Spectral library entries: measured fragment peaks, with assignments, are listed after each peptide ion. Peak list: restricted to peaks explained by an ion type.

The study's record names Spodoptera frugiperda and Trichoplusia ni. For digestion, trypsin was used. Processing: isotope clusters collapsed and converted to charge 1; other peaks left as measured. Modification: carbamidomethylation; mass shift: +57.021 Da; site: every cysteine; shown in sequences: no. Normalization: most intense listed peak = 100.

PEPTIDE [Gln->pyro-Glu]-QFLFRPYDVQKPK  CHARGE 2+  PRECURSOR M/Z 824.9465
{120.08, 4} (imm(F))
{129.10, 27} (y1-H2O+)
{130.09, 2} (y1-NH3+)
{147.11, 7} (y1+)
{226.16, 11} (y2-H2O+)
{228.14, 3} (VQ internal)
{244.17, 56} (y2+)
{355.23, 3} (y3-NH3+)
{372.20, 3} (b3+)
{372.26, 9} (y3+)
{376.15, 4} (PYD internal)
{599.39, 6} (y5+)
{675.36, 7} (b5+)
{751.90, 5} (b12++)
{974.53, 3} (y8+)
{1050.50, 72} (b8+)
{1149.58, 27} (b9+)
{1249.64, 16} (a10+)
{1277.63, 45} (b10+)
{1405.73, 100} (b11+)
{1648.89, 100} (precursor+)
Probability correct: 0.99

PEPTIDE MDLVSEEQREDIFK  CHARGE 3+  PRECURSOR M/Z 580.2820
{120.08, 15} (imm(F))
{129.10, 7} (y1-H2O+)
{130.09, 7} (y1-NH3+)
{147.11, 16} (y1+)
{201.12, 7} (DL-CO internal)
{219.08, 10} (a2+)
{229.12, 11} (DL internal)
{247.08, 35} (b2+)
{294.18, 20} (y2+)
{360.16, 11} (b3+)
{407.27, 7} (y3+)
{935.49, 3} (y7+)
{1193.59, 7} (y9+)
{1280.61, 100} (y10+)
{1379.68, 63} (y11+)
{1492.77, 49} (y12+)
{1589.77, 4} (y13-H2O+)
{1607.79, 67} (y13+)
Probability correct: 0.99